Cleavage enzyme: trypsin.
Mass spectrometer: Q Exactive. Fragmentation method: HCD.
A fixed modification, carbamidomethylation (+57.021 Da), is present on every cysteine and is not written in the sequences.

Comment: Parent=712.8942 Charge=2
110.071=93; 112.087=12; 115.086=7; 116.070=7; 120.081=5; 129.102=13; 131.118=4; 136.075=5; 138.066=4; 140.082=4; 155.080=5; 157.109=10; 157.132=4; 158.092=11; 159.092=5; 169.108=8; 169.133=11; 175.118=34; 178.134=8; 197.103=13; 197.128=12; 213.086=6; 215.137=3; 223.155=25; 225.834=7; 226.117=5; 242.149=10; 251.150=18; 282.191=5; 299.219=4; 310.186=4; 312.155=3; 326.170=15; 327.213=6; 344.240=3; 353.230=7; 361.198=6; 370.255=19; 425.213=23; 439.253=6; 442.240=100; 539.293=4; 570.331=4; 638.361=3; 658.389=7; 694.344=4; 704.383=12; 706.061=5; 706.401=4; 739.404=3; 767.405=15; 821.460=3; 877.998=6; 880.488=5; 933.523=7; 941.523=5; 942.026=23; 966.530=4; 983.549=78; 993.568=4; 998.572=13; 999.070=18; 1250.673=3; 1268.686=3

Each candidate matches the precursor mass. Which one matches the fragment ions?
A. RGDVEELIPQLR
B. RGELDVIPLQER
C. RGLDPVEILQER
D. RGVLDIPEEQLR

Candidate C: RGLDPVEILQER. Matches (b and y ions) = 3 for A, 5 for B, 12 for C and 4 for D.

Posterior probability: 0.99
Peak annotations: {"112.087": "imm(R-NH3)", "157.109": "y(1)-H2O", "158.092": "y(1)-NH3", "169.133": "int PV-CO", "175.118": "y(1)", "197.103": "b(2)-NH3", "197.128": "int PV", "213.086": "int DP", "242.149": "int LQ", "299.219": "a(3)", "310.186": "b(3)-NH3", "312.155": "int DPV", "326.170": "int LDP", "327.213": "b(3)", "425.213": "b(4)-NH3", "439.253": "int PVEI", "442.240": "b(4)", "539.293": "b(5)", "638.361": "b(6)", "658.389": "y(5)", "704.383": "parent-NH3 2+", "739.404": "a(7)", "767.405": "b(7)", "880.488": "b(8)", "966.530": "y(8)-NH3", "983.549": "y(8)", "993.568": "b(9)", "1250.673": "b(11)", "1268.686": "y(11)"}